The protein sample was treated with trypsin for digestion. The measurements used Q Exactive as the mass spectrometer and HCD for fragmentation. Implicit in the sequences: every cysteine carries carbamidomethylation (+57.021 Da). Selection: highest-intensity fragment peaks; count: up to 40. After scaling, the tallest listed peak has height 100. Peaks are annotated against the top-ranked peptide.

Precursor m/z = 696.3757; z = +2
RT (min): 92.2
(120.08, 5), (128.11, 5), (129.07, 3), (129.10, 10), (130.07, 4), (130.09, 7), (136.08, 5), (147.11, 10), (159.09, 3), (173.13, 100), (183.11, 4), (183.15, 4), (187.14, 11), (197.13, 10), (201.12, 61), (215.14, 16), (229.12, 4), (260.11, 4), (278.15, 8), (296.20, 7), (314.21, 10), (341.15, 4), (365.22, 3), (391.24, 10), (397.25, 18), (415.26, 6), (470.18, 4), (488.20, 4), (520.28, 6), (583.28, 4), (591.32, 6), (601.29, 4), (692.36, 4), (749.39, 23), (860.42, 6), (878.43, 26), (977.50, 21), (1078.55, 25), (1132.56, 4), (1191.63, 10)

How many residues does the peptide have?
13 amino acid residues.

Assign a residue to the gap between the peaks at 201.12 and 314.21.
Gap: 113.09 | Match: leucine or isoleucine (L/I) | Residue mass: 113.08

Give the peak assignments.
147.11 [y1 +K]; 278.15 [y2 +M]; 391.24 [y3 +L]; 520.28 [y4 +E]; 591.32 [y5 +A]; 692.36 [y6 +T]; 749.39 [y7 +G]; 878.43 [y8 +E]; 977.50 [y9 +V]; 1078.55 [y10 +T]; 1191.63 [y11 +L]; 201.12 [b2 +SI]; 314.21 [b3 +L]; 415.26 [b4 +T]; 129.10 [y1-H2O]; 130.09 [y1-NH3]; 860.42 [y8-H2O]; 183.11 [b2-H2O]; 296.20 [b3-H2O]; 397.25 [b4-H2O]; 173.13 [a2]; 187.14 [internal-LT-CO]; 197.13 [internal-LT-H2O]; 215.14 [internal-LT]; 229.12 [internal-VE]

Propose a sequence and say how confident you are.
SILTVEGTAELMK, near certain, 99%